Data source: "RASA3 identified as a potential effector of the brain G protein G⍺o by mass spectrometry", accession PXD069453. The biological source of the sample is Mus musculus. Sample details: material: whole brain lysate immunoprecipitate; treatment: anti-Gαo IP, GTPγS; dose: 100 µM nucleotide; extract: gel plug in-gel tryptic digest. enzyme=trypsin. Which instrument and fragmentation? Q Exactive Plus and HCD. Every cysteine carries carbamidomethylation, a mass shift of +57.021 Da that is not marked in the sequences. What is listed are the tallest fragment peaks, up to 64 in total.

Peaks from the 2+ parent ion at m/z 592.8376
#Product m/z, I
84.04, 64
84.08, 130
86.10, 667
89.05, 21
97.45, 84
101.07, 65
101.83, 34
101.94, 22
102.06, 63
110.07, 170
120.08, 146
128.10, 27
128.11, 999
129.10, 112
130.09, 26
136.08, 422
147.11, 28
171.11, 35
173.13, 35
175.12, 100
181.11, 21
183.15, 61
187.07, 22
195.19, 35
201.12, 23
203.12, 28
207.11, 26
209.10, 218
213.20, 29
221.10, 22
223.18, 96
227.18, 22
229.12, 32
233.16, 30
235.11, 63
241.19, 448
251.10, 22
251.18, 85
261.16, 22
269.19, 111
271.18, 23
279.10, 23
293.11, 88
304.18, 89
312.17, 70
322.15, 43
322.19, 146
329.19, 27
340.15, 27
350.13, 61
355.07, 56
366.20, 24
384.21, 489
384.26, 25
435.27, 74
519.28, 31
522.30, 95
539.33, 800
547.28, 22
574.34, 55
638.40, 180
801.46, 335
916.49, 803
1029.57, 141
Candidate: (ac)-LLDYVPIGPR, probability 0.85
Formula: C56H89N13O15
Calculated mass: 1183.6601 Da
Share of listed intensity explained: 71%
Bonds covered: 7 of 9
Protein's organism: Mus musculus
Measured neutral mass: 1183.661 Da
Fragment assignments: 86.10 (Imm-L/I), 128.11 (a(1)+), 136.08 (Imm-Y), 171.11 (int(IG)), 175.12 (y(1)+), 201.12 (int(LD-CO)), 229.12 (int(LD)), 241.19 (a(2)+), 251.10 (int(DY-CO)), 251.18 (b(2)-H2O+), 269.19 (b(2)+), 279.10 (int(DY)), 312.17 (y(3)-NH3+), 329.19 (y(3)+), 366.20 (b(3)-H2O+), 384.21 (b(3)+), 519.28 (a(4)+), 522.30 (y(5)-NH3+), 539.33 (y(5)+), 547.28 (b(4)+), 638.40 (y(6)+), 801.46 (y(7)+), 916.49 (y(8)+), 1029.57 (y(9)+)